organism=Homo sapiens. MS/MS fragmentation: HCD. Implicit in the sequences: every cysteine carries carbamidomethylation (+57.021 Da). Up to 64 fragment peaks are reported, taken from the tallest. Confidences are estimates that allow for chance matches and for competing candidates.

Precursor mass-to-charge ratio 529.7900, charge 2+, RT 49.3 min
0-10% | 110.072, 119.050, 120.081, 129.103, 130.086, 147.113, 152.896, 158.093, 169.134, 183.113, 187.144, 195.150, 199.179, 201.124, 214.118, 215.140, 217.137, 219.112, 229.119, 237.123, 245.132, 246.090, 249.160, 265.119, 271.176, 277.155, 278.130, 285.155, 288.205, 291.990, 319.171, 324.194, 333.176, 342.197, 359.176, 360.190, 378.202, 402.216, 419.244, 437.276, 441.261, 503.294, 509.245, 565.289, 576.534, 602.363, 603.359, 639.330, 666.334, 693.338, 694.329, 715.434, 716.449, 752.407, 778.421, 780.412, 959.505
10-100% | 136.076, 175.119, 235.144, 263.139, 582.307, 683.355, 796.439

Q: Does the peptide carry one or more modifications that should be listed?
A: Negative.

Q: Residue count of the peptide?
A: Its length is 8 residues.

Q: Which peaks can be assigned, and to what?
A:
immonium Y	136.076
y1-NH3	158.093
y1	175.119
internal LT-CO	187.144
internal LT	215.140
internal ML-CO	217.137
a2	235.144
internal TY-CO	237.123
internal ML	245.132
internal YL-CO	249.160
b2	263.139
internal TY	265.119
y2-NH3	271.176
internal YL	277.155
y2	288.205
y5-H2O++	333.176
internal YLT-H2O	360.190
internal YLT	378.202
y3-NH3	402.216
y3	419.244
internal LTYM	509.245
y4	582.307
y5-NH3	666.334
y5	683.355
y6-H2O	778.421
y6	796.439
y7	959.505

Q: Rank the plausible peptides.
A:
1. VYLTYMLR | 99%

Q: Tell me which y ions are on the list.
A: y1, y2, y3, y4, y5, y6 and y7.